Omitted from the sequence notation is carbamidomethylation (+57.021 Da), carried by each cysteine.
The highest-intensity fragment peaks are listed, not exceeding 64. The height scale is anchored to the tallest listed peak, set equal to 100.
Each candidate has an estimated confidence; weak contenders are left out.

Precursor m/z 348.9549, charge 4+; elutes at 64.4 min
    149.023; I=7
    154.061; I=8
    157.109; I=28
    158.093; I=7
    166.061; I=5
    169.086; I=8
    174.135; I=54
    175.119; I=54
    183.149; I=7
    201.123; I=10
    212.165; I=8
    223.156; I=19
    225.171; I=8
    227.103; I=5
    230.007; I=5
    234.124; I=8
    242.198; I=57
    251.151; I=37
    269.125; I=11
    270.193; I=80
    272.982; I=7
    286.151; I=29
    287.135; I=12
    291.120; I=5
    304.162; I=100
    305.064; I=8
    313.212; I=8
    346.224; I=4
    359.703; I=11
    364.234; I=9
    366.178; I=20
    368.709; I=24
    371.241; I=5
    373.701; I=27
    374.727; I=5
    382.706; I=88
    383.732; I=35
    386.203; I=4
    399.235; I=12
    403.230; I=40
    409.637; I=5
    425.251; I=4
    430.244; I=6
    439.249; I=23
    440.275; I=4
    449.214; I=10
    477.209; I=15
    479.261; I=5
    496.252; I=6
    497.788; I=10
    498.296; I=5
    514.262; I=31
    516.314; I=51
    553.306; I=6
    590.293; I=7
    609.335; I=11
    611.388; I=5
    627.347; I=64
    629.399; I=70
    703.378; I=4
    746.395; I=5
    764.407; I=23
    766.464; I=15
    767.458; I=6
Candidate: RIEDLHLLVER (almost certain)
Chemical formula: C61H105N19O18; Calculated mass: 1391.7885 Da; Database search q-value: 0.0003; Organism: Mus musculus; Neutral mass: 1391.790 Da
Peaks accounted for:
y1: 175.119
y2: 304.162
y3: 403.230
y4: 516.314
y5: 629.399
y6: 766.464
y6 2+: 383.732
y7 2+: 440.275
y8 2+: 497.788
b2: 270.193
b3: 399.235
b4: 514.262
b5: 627.347
b6: 764.407
b6 2+: 382.706
b7 2+: 439.249
y1-H2O: 157.109
y1-NH3: 158.093
y2-H2O: 286.151
y2-NH3: 287.135
y3-NH3: 386.203
y5-H2O: 611.388
y6-H2O 2+: 374.727
y9-H2O 2+: 553.306
b4-H2O: 496.252
b5-H2O: 609.335
b6-H2O: 746.395
b6-H2O 2+: 373.701
b7-H2O 2+: 430.244
a2: 242.198
a3: 371.241
internal LH-CO: 223.156
internal LH: 251.151
internal LHL: 364.234
internal DLH: 366.178
internal DLHL: 479.261

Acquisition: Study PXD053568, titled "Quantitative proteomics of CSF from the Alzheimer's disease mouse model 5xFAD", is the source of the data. The sample originates from Mus musculus. The study tests how amyloid pathology in the 5xFAD Alzheimer's disease mouse model changes the cerebrospinal fluid proteome, using an improved CSF collection method. CSF from 7-month-old 5xFAD mice and wild-type littermates (n = 5 each) was analysed by label-free LC-MS/MS with both data-dependent and data-independent acquisition. Protein digestion was performed with trypsin. Peptides were fragmented with HCD and the spectra were recorded on Q Exactive HF.